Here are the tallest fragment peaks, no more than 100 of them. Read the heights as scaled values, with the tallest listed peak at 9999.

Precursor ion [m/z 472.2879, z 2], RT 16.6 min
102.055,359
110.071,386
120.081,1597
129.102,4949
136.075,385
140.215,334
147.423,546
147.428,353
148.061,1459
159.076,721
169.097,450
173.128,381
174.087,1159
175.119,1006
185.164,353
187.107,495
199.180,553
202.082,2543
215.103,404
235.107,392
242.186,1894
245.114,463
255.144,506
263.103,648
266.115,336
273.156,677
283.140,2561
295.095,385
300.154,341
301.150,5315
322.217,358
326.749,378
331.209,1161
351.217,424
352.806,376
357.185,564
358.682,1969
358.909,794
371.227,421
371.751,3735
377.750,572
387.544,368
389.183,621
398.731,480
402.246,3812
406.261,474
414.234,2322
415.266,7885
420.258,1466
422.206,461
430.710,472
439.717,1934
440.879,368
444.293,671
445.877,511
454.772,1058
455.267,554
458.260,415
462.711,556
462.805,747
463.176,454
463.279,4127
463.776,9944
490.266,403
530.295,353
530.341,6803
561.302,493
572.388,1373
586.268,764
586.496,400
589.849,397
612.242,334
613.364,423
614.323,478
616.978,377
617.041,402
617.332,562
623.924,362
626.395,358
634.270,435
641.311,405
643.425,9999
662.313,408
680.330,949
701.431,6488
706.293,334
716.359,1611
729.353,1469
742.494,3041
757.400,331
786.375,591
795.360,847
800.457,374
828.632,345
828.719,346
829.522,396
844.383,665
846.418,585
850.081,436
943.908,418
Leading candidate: NSVIKAGVR (99%)
Monoisotopic mass: 942.5611 Da
Precursor error: +0.2 ppm
Share of listed intensity explained: 56%
Order taken from the database: G7-V8
Fragment ions: 643.43 -> y6, 463.78 -> parent-NH3++, 415.27 -> y8++, 530.34 -> y5, 301.15 -> b3, 463.28 -> parent-H2O++, 402.25 -> y4, 371.75 -> y7++, 742.49 -> y7, 283.14 -> b3-H2O, 202.08 -> b2, 414.23 -> b4, 242.19 -> int IK, 331.21 -> y3, 174.09 -> a2, 175.12 -> y1, 273.16 -> a3, 187.11 -> int SV, 406.26 -> y8-H2O++, 169.10 -> int SV-H2O, 613.36 -> b6, 829.52 -> y8, 626.40 -> y6-NH3, 322.22 -> y6++

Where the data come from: The sample: run type: standard. Peptide fragmentation: HCD. The sample consists of synthetic peptides.